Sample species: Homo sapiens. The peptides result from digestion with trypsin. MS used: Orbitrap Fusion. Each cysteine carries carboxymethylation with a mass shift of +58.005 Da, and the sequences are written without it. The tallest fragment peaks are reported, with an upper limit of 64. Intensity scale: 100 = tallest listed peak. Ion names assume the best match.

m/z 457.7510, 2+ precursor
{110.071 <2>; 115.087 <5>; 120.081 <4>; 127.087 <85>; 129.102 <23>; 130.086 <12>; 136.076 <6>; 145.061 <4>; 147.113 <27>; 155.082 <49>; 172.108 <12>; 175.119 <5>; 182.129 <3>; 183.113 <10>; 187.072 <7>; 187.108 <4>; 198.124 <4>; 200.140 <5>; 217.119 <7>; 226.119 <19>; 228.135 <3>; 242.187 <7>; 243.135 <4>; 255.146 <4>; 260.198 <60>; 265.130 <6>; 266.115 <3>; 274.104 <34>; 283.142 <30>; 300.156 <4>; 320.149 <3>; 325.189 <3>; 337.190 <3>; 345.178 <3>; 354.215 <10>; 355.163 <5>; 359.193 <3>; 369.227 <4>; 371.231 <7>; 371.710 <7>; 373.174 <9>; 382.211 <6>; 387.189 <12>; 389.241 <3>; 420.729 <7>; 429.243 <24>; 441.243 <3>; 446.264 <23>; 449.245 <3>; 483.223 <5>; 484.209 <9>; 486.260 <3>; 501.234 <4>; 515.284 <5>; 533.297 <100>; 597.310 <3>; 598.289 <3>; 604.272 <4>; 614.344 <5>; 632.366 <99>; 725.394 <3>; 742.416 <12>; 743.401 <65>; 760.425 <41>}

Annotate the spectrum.
127.087 -> a2; 129.102 -> y1-H2O; 130.086 -> y1-NH3; 145.061 -> int(SG); 147.113 -> y1; 155.082 -> b2; 187.072 -> int(GE); 187.108 -> int(VS); 198.124 -> int(PQ-CO); 200.140 -> int(QV-CO); 226.119 -> int(PQ); 228.135 -> int(QV); 242.187 -> y2-H2O; 243.135 -> int(EL); 255.146 -> a3; 260.198 -> y2; 265.130 -> b3-H2O; 266.115 -> b3-NH3; 274.104 -> int(SGE); 283.142 -> b3; 300.156 -> int(GEL); 325.189 -> int(PQV); 354.215 -> a4; 371.231 -> y3-H2O; 371.710 -> y7-H2O++; 373.174 -> int(VSGE); 382.211 -> b4; 387.189 -> int(SGEL); 389.241 -> y3; 420.729 -> y8-NH3++; 429.243 -> y8++; 446.264 -> y4; 449.245 -> parent-NH3++; 515.284 -> y5-H2O; 533.297 -> y5; 598.289 -> int(PQVSGE); 632.366 -> y6; 742.416 -> y7-H2O; 743.401 -> y7-NH3; 760.425 -> y7

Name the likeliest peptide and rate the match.
GPQVSGELK
Chance of being right: 99%

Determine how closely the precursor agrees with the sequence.
The calculated m/z is 457.7507, so the error is +0.6 ppm.

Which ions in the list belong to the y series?
y1, y2, y3, y4, y5, y6, y7 and y8.

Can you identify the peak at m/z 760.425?
m/z 760.425 = y7; the last 7 residues (QVSGELK), charge 1+.

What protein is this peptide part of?
Neuroblast differentiation-associated protein AHNAK (AHNAK, Q09666), residues 5426 to 5434.